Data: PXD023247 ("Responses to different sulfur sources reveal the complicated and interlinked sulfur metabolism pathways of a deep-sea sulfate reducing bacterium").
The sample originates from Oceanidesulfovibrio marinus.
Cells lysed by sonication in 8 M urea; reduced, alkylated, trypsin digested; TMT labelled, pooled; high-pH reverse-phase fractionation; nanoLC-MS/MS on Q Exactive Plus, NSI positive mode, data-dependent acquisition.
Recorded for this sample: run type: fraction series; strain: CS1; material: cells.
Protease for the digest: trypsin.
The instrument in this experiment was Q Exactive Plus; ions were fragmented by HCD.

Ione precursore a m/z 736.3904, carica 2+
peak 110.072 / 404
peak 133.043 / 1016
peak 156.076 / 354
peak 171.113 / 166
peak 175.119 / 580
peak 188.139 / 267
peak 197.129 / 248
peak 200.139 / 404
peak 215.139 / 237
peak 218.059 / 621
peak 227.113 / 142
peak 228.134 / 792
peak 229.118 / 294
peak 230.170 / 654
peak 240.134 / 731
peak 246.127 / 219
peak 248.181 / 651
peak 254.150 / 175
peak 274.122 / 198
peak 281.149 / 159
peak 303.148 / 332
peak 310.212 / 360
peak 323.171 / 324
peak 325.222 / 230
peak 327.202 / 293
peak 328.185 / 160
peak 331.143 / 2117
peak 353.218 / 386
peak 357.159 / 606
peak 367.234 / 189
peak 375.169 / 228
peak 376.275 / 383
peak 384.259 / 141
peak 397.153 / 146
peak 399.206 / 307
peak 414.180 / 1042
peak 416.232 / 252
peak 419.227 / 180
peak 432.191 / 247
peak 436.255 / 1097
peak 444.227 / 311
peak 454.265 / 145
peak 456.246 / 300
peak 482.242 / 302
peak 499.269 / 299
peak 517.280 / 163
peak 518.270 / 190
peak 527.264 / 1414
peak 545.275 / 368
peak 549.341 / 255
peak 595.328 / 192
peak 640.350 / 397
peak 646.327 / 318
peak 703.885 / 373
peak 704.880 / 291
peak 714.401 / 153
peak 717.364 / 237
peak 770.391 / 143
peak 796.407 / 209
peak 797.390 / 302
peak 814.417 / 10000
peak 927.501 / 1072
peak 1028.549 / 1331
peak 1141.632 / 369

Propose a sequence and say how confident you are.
{"LGC[+57.0215]LTIPAGAGNTAR": "99%"}

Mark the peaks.
imm. C(cam) = 133.04, b2 = 171.11, y1 = 175.12, int LT-H2O = 197.13, int LT = 215.14, int GC[+57.0215] = 218.06, int C[+57.0215]L-CO = 246.13, int C[+57.0215]L = 274.12, a3 = 303.15, b3 = 331.14, int C[+57.0215]LT-H2O = 357.16, int C[+57.0215]LT = 375.17, a4 = 416.23, int GC[+57.0215]LT = 432.19, b4 = 444.23, a5 = 517.28, y5 = 518.27, b5-H2O = 527.26, b5 = 545.28, b6-H2O = 640.35, y7 = 646.33, y8 = 717.36, y9-H2O = 796.41, y9-NH3 = 797.39, y9 = 814.42, y10 = 927.50, y11 = 1028.55, y12 = 1141.63

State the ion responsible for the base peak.
For m/z 814.417, the assignment is y9: the last 9 residues (PAGAGNTAR), charge 1+.